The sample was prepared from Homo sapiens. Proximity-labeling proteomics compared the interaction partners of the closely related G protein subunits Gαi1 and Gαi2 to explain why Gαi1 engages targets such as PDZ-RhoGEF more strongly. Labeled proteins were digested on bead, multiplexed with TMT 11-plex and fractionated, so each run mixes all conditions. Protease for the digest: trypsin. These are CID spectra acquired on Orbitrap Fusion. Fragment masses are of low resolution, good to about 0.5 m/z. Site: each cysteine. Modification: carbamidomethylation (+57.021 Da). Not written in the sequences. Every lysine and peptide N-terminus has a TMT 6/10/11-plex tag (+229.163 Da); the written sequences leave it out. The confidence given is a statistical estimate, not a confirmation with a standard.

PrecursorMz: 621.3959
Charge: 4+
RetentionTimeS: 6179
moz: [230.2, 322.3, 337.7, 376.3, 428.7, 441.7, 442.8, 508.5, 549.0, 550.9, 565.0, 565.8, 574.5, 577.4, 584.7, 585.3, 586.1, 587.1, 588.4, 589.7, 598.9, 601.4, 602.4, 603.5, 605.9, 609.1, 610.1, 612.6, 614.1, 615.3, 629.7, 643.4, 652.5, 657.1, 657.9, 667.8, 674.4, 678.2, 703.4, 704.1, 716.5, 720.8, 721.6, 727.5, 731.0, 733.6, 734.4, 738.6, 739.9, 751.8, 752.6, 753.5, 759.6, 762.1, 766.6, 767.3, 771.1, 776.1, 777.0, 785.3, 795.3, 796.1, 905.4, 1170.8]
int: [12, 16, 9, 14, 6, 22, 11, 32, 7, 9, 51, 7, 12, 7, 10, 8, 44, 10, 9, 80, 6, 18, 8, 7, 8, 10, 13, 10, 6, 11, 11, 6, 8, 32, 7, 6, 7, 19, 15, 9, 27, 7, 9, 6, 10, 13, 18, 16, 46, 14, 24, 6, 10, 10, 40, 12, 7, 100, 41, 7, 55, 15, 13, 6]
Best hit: SKPLMLIAPKPQDK
Reliability: 99%
Close rivals: none found
Modified residues: only the fixed ones | Molecular formula: C103[13C]16H204N22[15N]4O27S | Theoretical neutral mass: 2481.5528 Da | Explained intensity: 36% | Protein match: Activity-dependent neuroprotector homeobox protein (ADNP, Q9H2P0) | Residues: 265-278 | Precursor neutral mass: 2481.554 Da
Peak assignments:
337.7	b2++
376.3	y1
508.5	b5++
565.0	b6++
586.1	y6++
589.7	b10+++
601.4	y3-H2O
602.4	y3-H2O isotope
612.6	b7-H2O++ or y7-H2O++
657.1	b8++
674.4	b2
678.2	y8++
703.4	b13+++
716.5	y4
734.4	y9++
905.4	y12++
1170.8	y6